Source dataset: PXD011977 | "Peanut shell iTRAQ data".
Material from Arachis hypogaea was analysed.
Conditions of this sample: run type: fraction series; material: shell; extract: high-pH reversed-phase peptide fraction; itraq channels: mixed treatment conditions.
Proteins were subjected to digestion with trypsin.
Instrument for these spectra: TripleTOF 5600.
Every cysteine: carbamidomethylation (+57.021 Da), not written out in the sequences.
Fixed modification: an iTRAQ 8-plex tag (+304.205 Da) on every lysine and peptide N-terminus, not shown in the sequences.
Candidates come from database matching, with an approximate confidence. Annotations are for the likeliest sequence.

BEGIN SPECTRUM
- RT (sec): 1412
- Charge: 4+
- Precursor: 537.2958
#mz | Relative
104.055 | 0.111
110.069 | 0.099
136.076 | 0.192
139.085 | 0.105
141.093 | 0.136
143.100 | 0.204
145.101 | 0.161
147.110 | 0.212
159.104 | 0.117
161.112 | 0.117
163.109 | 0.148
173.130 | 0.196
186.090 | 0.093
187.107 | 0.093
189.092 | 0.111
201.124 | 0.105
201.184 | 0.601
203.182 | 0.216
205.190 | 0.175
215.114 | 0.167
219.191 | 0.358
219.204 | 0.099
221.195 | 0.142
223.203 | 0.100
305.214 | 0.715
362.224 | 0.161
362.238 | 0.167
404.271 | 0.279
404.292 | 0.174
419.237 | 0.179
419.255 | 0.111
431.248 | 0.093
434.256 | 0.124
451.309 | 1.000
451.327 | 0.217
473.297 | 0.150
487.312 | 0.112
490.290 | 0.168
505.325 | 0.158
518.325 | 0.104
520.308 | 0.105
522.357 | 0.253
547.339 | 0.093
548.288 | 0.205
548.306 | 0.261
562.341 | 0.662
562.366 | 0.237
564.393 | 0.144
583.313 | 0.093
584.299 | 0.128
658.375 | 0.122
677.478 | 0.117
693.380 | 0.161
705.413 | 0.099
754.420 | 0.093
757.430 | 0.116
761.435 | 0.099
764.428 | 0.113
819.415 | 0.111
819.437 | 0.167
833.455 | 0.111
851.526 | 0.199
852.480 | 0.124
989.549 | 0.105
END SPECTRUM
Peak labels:
451.327  y1
851.526  y4
548.306  y6²⁺
404.271  b1
505.325  b2
562.341  b3
693.380  b4
764.428  b5
583.313  y7-NH3²⁺
487.312  b2-H2O
833.455  b6-H2O
104.055  imm(M)
Top candidate: VTGMASISEDPFRK
Confidence: secure, 99%
Modified residues: only the fixed ones; Formula: C80[13C]14H156N24[15N]2O28S; Order not fixed by the main ion series: S6-S8, E9-D10, P11-R13